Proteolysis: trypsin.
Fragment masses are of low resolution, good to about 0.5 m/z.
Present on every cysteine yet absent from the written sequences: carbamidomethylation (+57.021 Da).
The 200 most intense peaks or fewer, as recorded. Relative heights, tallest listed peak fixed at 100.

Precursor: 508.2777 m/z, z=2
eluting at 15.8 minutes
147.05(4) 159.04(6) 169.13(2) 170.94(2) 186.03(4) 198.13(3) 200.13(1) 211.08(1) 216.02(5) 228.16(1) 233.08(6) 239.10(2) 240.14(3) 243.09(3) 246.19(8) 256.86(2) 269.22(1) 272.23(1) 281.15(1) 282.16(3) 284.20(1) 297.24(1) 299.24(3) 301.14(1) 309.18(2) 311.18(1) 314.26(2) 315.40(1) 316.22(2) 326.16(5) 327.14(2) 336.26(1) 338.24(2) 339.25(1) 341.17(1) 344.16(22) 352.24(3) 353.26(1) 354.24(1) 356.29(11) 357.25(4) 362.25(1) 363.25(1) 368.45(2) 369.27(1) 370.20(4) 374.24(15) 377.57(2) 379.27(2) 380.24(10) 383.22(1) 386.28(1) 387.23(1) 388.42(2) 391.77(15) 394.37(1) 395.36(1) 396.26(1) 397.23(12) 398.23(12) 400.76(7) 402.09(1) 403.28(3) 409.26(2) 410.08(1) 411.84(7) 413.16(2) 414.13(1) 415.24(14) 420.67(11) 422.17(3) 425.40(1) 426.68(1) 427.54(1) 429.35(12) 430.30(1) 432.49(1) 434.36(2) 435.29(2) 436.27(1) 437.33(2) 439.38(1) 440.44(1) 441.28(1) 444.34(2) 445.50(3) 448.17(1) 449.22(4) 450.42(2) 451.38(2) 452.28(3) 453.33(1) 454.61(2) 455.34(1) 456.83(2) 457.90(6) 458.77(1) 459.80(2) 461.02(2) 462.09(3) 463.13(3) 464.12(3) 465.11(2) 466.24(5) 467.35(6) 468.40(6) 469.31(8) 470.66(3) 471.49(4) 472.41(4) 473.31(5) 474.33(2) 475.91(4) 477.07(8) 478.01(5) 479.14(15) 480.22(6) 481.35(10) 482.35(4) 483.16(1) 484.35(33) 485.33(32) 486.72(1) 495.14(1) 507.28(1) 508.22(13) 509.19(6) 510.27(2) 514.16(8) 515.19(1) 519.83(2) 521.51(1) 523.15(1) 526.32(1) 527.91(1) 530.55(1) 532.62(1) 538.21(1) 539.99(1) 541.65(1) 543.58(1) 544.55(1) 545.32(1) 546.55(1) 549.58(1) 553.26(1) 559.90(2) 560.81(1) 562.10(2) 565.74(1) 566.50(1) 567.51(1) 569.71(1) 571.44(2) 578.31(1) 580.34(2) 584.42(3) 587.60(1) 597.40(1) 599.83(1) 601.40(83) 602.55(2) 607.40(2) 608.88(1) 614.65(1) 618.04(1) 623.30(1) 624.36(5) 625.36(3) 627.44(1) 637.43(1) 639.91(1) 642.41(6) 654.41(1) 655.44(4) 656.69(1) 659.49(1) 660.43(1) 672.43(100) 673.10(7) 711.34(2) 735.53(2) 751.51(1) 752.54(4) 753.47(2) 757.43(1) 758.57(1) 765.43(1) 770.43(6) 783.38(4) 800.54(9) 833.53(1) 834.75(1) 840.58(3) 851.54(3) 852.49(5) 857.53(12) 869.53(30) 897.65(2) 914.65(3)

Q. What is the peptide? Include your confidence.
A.
1) TGGQAVQQVK, probability 99%

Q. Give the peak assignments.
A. 147.05 is y1+, 159.04 is b2+, 198.13 is b3-H2O+, 216.02 is b3+, 246.19 is y2+, 326.16 is b4-H2O+, 344.16 is b4+, 356.29 is y3-H2O+, 374.24 is y3+, 397.23 is b5-H2O+, 415.24 is b5+, 429.35 is y8++, 484.35 is y4-H2O+, 514.16 is b6+, 515.19 is b6+ iso1, 601.40 is y5+, 602.55 is y5+ iso1, 624.36 is b7-H2O+, 642.41 is b7+, 655.44 is y6-NH3+, 672.43 is y6+, 770.43 is b8+, 800.54 is y7+, 851.54 is b9-H2O+, 852.49 is b9-NH3+, 857.53 is y8+, 869.53 is b9+

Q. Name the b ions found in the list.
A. b2, b3, b4, b5, b6, b7, b8 and b9.